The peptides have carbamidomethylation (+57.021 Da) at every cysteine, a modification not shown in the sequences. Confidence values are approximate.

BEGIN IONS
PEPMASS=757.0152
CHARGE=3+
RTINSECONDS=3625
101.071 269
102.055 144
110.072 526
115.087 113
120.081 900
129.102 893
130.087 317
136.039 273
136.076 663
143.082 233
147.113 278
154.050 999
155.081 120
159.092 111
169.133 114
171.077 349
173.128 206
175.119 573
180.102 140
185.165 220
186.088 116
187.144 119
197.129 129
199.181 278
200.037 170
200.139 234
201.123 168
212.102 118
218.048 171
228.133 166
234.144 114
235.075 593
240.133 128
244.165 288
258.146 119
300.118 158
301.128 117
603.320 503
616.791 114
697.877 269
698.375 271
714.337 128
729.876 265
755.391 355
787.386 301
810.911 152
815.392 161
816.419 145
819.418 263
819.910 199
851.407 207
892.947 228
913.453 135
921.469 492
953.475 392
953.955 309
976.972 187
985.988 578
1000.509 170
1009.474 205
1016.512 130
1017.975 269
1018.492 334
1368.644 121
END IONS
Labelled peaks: immonium Q 101.071 | immonium E 102.055 | immonium F 120.081 | b2-CH4SO 171.077 | y1 175.119 | b2 235.075 | b3-CH4SO 300.118 | y5 603.320 | y10²⁺ 616.791 | y12-CH4SO²⁺ 697.877 | y12-CH4SO²⁺ isotope 698.375 | y12²⁺ 729.876 | y13-CH4SO²⁺ 755.391 | y13²⁺ 787.386 | y7 815.392 | y14-CH4SO²⁺ 819.418 | y14²⁺ 851.407 | y16-CH4SO²⁺ 921.469 | y16²⁺ 953.475 | y17-CH4SO²⁺ 985.988 | y17-NH3²⁺ 1009.474 | y17²⁺ 1017.975
First choice: SM[Oxidation]EGFQDLLNM[Oxidation]RPDQSNVR
How sure: 99%
Modified residues: oxidation on M2 and oxidation on M11
Chemical formula: C92H149N29O34S2
Theoretical neutral mass: 2268.0263 Da
Precursor mass error: -1.1 ppm
Bond coverage: 9 of 18
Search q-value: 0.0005
Protein's organism: Homo sapiens
Order not fixed by the main ion series: S1-M2, G4-F5, N10-R12, P13-D14, Q15-V18

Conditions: The sample was prepared from Homo sapiens. Experimental condition: strain: VCaP; material: prostate cancer cell line. The enzyme used for digestion was trypsin. For these measurements the instrument was Q Exactive Plus and fragmentation was done by HCD.